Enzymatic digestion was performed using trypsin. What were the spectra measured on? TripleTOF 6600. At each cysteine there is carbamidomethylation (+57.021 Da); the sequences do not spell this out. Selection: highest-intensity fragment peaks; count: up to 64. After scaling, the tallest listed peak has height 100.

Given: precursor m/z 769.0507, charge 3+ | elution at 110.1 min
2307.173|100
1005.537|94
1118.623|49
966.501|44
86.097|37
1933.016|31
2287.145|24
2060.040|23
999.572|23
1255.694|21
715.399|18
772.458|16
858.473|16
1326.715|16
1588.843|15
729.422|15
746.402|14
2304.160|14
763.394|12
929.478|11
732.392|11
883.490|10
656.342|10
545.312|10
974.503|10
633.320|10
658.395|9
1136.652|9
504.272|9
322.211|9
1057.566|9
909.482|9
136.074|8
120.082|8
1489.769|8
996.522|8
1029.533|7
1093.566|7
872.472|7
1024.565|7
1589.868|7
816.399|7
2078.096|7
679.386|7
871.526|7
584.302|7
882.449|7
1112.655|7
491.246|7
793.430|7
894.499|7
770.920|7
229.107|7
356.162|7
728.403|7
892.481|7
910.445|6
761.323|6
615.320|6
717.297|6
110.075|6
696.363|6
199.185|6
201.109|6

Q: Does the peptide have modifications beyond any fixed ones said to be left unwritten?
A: Modifications to report: none.

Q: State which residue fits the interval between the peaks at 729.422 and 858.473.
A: The match is glutamate (E): gap 129.051, residue mass 129.043.

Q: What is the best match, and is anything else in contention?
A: SGTQDDIVYAHIFEAILEQR
Reliability: 99%

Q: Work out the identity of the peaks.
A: 1005.537 [y8], 1118.623 [y9], 966.501 [y16^2], 86.097 [Imm-L/I], 2060.040 [y17], 1255.694 [y10], 858.473 [y7], 1326.715 [y11], 1588.843 [y13], 729.422 [y6], 545.312 [y4], 658.395 [y5], 136.074 [Imm-Y], 120.082 [Imm-F], 1489.769 [y12], 356.162 [b4-18], 717.297 [b7]

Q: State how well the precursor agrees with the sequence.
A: The error is -3.6 ppm relative to the theoretical m/z of 769.0535.

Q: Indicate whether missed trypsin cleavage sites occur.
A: No.

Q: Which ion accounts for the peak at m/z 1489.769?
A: m/z 1489.769 is due to y12, that is, the last 12 residues (YAHIFEAILEQR), charge 1+.